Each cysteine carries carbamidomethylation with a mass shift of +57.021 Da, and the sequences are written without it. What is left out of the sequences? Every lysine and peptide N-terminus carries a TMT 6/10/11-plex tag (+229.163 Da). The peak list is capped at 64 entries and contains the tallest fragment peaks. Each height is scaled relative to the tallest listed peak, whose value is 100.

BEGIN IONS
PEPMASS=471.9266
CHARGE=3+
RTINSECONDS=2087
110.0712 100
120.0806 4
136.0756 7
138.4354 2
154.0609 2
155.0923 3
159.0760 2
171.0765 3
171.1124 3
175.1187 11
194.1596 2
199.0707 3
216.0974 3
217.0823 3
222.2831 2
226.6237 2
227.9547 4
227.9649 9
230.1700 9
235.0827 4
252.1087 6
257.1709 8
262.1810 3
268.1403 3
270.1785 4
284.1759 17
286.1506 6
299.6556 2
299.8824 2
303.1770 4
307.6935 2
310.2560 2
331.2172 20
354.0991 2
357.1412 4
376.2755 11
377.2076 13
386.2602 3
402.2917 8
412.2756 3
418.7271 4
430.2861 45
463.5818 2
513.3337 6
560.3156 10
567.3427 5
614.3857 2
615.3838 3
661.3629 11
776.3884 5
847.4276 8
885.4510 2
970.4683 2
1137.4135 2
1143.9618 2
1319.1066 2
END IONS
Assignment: TVHADTSAVQR, probability 0.99
Modified residues: only the fixed ones; Calculated monoisotopic mass: 1412.7575 Da; Matched intensity: 70%; Cleavages seen: 8 of 10; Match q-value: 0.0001; From protein: AP-1 complex subunit gamma (AP-1gamma, Q7KVR8); Location: 382-392; Species: Drosophila melanogaster; Neutral mass: 1412.758 Da
Peak labels: {"110.0712": "immonium H", "159.0760": "internal SA", "171.1124": "internal AV", "175.1187": "y1", "199.0707": "internal DT-H2O", "217.0823": "internal DT", "230.1700": "intact tag", "284.1759": "b3^2", "286.1506": "y2-NH3", "303.1770": "y2", "331.2172": "b1", "377.2076": "b5^2", "402.2917": "a2", "412.2756": "b2-H2O", "418.7271": "b6-H2O^2", "430.2861": "b2", "560.3156": "y5", "567.3427": "b3", "661.3629": "y6", "776.3884": "y7", "847.4276": "y8"}

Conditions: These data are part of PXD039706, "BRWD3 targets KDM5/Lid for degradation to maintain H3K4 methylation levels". The sample was obtained from Drosophila melanogaster. The sample: material: embryos; time: 18-24 h after egg laying; extract: anti-HA immunoprecipitation; mixed conditions: BRWD3-HA IP and Oregon-R control IP, 3 replicates each. Proteins were proteolysed with trypsin. For these measurements the instrument was Orbitrap Fusion and fragmentation was done by HCD.